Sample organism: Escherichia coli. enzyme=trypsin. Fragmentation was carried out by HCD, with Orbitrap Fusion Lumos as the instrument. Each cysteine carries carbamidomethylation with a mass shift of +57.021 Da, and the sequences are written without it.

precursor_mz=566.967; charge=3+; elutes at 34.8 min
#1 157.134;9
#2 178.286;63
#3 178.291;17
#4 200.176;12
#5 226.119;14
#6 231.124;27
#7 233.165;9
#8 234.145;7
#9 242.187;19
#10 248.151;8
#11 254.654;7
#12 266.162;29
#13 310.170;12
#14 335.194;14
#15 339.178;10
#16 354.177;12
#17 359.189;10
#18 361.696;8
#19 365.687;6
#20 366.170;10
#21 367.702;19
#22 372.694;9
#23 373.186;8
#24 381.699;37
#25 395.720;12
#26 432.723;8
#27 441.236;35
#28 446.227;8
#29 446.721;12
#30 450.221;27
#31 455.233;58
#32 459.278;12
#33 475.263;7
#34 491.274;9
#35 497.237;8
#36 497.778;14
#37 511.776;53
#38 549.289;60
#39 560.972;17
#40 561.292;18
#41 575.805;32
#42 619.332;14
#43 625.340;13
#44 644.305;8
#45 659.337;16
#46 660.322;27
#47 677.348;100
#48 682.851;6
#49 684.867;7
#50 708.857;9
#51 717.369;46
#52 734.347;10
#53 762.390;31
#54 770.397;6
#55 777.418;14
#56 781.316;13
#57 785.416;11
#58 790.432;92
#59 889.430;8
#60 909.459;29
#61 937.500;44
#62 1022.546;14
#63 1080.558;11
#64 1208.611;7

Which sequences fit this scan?
KHPQQE[Methyl]FLQVDTSK (high, 90%)

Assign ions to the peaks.
- 677.348: y6
- 790.432: y7
- 549.289: y5
- 455.233: b7^2
- 511.776: b8^2
- 717.369: y12^2
- 937.500: y8
- 381.699: b6^2
- 575.805: b9^2
- 762.390: b6
- 266.162: b2
- 909.459: b7
- 660.322: y6-NH3
- 450.221: y4
- 561.292: precursor-NH3^3
- 659.337: y6-H2O
- 619.332: b5
- 1022.546: b8
- 226.119: int PQ
- 335.194: y3
- 625.340: b10^2
- 395.720: y7^2
- 310.170: b5^2
- 446.721: b7-NH3^2
- 354.177: int PQQ
- 1080.558: y9
- 339.178: y6^2
- 372.694: b6-H2O^2
- 708.857: y12-NH3^2
- 491.274: b4
- 497.237: int PQQE[Methyl]
- 248.151: b2-H2O
- 644.305: int PQQE[Methyl]F
- 373.186: b6-NH3^2
- 446.227: b7-H2O^2
- 234.145: y2
- 1208.611: y10
- 682.851: b11^2

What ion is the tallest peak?
m/z 677.348 is assigned as y6, that is, the last 6 residues (QVDTSK), charge 1+.

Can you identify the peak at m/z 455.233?
For m/z 455.233, the assignment is b7^2: the first 7 residues (KHPQQEF), charge 2+.